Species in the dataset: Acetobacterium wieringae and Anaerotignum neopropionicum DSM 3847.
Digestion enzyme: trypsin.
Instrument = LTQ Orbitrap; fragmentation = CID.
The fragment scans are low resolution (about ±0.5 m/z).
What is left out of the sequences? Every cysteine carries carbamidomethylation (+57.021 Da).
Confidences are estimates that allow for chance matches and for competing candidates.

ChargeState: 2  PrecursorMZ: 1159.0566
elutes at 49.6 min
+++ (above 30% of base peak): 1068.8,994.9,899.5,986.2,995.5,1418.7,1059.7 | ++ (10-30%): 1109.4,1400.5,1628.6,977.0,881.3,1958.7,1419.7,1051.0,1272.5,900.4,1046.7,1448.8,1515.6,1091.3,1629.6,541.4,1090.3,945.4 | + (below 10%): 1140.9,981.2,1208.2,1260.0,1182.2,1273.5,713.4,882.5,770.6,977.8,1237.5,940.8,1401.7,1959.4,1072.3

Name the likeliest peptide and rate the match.
TKEPGSLGEPLYQDICTVFY
Confidence in the match: 99%
Other possibilities: n/a

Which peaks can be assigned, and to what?
y9 = 1208.2, y11 = 1418.7, y17 = 1958.7, b7 = 713.4, b9 = 899.5, b11 = 1109.4, b12 = 1272.5, b13 = 1400.5, b14 = 1515.6, b15 = 1628.6, b17++ = 945.4, b18++ = 994.9, b19++ = 1068.8, b9-H2O = 881.3, b9-H2O iso1 = 882.5, b9 iso1 = 900.4, b12 iso1 = 1273.5, b13 iso1 = 1401.7, y11 iso1 = 1419.7, b15 iso1 = 1629.6

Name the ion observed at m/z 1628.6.
The m/z 1628.6 peak is b15, meaning the first 15 residues (TKEPGSLGEPLYQDI), charge 1+.

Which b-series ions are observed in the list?
b7, b9, b11, b12, b13, b14, b15, b17, b18 and b19.

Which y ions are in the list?
y9, y11 and y17.

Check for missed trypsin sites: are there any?
Missed after K2; count 1.